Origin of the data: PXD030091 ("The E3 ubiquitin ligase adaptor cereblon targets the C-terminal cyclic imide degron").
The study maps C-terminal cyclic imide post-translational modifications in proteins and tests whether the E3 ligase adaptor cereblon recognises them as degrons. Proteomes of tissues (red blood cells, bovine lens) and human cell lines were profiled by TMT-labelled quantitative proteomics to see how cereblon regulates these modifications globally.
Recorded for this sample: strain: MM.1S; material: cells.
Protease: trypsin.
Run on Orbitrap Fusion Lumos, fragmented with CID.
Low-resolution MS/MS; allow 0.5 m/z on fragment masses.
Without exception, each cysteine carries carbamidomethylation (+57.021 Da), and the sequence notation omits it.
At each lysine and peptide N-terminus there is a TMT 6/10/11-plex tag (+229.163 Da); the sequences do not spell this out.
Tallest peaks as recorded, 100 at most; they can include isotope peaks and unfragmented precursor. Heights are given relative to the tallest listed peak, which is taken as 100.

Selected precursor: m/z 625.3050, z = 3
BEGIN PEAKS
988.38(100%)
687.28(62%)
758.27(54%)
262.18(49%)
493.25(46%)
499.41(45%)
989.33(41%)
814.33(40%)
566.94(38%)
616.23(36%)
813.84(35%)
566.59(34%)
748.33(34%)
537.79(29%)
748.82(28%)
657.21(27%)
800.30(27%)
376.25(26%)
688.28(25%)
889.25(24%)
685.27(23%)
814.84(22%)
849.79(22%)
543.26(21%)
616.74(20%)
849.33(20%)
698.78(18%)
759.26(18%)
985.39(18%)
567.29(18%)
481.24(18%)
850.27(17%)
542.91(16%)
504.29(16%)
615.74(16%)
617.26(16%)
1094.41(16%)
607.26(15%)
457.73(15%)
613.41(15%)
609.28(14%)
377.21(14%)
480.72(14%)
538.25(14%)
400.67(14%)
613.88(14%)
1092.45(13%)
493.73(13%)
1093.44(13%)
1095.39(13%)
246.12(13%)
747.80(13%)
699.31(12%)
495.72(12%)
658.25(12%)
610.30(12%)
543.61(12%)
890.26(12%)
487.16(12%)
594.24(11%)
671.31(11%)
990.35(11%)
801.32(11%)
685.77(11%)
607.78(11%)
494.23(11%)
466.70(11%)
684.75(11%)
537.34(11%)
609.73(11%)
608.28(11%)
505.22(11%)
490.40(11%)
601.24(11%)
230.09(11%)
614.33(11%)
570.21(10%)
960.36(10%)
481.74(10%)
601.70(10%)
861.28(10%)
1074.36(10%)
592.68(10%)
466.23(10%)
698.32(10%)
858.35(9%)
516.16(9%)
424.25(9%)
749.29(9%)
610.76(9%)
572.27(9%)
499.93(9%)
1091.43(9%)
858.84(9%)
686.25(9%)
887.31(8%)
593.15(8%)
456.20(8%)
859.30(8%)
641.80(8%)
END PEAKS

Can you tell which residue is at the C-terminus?
Arginine [R].

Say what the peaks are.
456.20: y4, 570.21: y5 +N, 657.21: y6 +S, 758.27: y7 +T, 889.25: y8 +M, 960.36: y9 +A, 480.72: y9²⁺, 1074.36: y10 +N, 537.79: y10²⁺, 594.24: y11²⁺ +L, 487.16: b3 +AAD, 616.23: b4 +E, 687.28: b5 +A, 800.30: b6 +L, 985.39: b8 +NA, 493.25: b8²⁺, 609.28: b10²⁺ +MT, 658.25: y6 M+1, 688.28: b5 M+1, 759.26: y7 M+1, 801.32: b6 M+1, 890.26: y8 M+1

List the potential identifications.
AADEALNAMTSNGSHR - confident

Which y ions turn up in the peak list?
y4, y5, y6, y7, y8, y9, y10 and y11.

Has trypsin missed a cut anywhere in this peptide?
No.